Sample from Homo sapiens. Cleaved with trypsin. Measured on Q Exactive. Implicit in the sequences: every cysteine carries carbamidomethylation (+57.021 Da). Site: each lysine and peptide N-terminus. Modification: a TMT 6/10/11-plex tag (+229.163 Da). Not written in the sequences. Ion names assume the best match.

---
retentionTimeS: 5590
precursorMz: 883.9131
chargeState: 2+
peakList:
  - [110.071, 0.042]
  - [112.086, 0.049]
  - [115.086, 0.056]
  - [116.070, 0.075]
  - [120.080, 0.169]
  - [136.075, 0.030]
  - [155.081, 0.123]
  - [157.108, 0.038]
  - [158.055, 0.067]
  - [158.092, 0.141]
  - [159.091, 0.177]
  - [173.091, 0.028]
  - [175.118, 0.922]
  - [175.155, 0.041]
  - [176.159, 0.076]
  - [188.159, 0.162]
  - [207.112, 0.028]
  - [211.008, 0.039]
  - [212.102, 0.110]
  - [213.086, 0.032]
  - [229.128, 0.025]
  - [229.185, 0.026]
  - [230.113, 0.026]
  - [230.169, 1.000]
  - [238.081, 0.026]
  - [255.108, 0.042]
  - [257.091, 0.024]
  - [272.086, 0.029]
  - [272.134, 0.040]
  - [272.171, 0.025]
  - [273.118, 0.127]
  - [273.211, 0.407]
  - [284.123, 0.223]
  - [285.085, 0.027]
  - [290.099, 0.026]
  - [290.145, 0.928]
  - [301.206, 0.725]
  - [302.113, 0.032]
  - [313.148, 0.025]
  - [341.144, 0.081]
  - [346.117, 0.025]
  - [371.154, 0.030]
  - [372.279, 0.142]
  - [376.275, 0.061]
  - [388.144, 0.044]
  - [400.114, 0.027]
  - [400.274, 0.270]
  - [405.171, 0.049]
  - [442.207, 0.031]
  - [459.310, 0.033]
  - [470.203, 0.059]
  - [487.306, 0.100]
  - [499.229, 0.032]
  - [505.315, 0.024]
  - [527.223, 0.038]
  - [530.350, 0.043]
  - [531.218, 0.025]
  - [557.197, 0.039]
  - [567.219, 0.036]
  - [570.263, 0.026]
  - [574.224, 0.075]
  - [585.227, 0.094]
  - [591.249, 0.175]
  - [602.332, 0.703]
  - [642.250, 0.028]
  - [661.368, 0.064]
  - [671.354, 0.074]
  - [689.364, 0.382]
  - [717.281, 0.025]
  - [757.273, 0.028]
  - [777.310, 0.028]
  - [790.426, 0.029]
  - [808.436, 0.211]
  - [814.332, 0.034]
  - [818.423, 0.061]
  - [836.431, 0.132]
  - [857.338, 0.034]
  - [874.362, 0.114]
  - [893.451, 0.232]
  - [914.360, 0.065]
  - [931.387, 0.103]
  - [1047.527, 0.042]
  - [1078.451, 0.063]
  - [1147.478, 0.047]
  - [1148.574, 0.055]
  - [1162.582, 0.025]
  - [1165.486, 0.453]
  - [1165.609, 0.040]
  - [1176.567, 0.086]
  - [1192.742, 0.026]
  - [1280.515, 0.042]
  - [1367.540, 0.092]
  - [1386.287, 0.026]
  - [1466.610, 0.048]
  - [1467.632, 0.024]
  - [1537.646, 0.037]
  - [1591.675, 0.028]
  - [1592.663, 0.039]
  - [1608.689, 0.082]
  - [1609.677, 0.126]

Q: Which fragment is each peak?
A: 175.118 y1 +R, 290.145 y2 +D, 405.171 y3 +D, 591.249 y4 +W, 777.310 y6 +GE, 874.362 y7 +P, 931.387 y8 +G, 1078.451 y9 +F, 1165.486 y10 +S, 1280.515 y11 +D, 1367.540 y12 +S, 1466.610 y13 +V, 301.206 b1 +A, 400.274 b2 +V, 487.306 b3 +S, 602.332 b4 +D, 689.364 b5 +S, 836.431 b6 +F, 893.451 b7 +G, 1047.527 b9 +PG, 1176.567 b10 +E, 157.108 y1-H2O, 158.092 y1-NH3, 272.134 y2-H2O, 273.118 y2-NH3, 388.144 y3-NH3, 574.224 y4-NH3, 857.338 y7-NH3, 914.360 y8-NH3, 531.218 y9-NH3(2+), 1147.478 y10-H2O, 671.354 b5-H2O, 818.423 b6-H2O, 273.211 a1, 372.279 a2, 459.310 a3, 661.368 a5, 808.436 a6, 1148.574 a10, 155.081 internal GP, 212.102 internal GPG, 272.086 internal SDS-H2O, 284.123 internal PGE, 290.099 internal SDS, 302.113 internal WD, 341.144 internal GPGE, 470.203 internal PGEW, 585.227 internal PGEWD, 112.086 immonium R-NH3, 120.080 immonium F, 159.091 immonium W, 230.169 tag ion

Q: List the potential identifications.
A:
#1 AVSDSFGPGEWDDR [confident]

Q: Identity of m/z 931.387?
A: The peak at m/z 931.387 is assigned to y8, which represents the last 8 residues (GPGEWDDR), charge 1+.

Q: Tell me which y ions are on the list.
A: y1, y2, y3, y4, y6, y7, y8, y9, y10, y11, y12 and y13.

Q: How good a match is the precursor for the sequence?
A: That is an error of +0.3 ppm, since the calculated m/z is 883.9128.

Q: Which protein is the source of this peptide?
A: Protein lifeguard 3 (TMBIM1, Q969X1), residues 79 to 92.